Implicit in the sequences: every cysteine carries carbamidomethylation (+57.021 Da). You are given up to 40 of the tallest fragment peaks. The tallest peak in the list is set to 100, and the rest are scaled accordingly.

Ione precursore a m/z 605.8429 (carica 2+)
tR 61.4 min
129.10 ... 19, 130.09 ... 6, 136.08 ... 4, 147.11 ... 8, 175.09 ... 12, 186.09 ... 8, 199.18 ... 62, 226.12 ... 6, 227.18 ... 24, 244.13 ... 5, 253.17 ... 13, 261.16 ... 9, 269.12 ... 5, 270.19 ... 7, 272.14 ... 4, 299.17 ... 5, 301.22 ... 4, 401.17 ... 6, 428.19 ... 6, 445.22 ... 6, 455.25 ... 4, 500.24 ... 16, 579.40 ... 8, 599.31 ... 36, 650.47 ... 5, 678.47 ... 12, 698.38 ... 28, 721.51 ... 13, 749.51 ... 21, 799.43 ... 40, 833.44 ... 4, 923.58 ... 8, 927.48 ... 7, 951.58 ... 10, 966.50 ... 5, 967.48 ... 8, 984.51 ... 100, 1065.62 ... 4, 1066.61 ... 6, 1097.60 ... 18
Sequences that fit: {"ILGQTVVVEN(-17.03)R": "70%"}
Fragment matches: 186.09 (int GQ) | 199.18 (a(2)) | 227.18 (b(2)) | 272.14 (y(2)) | 299.17 (int LGQ) | 401.17 (y(3)) | 455.25 (y(8)-H2O^2) | 500.24 (y(4)) | 599.31 (y(5)) | 698.38 (y(6)) | 799.43 (y(7)) | 927.48 (y(8)) | 966.50 (y(9)-H2O) | 967.48 (y(9)-NH3) | 984.51 (y(9)) | 1097.60 (y(10))

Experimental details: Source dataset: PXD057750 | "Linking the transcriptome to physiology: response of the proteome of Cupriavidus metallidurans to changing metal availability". Origin (species): Cupriavidus metallidurans CH34. Sample conditions: medium: Tris-buffered mineral salt medium with sodium gluconate. enzyme=trypsin. Mass spectrometer Orbitrap Exploris 480, fragmentation HCD.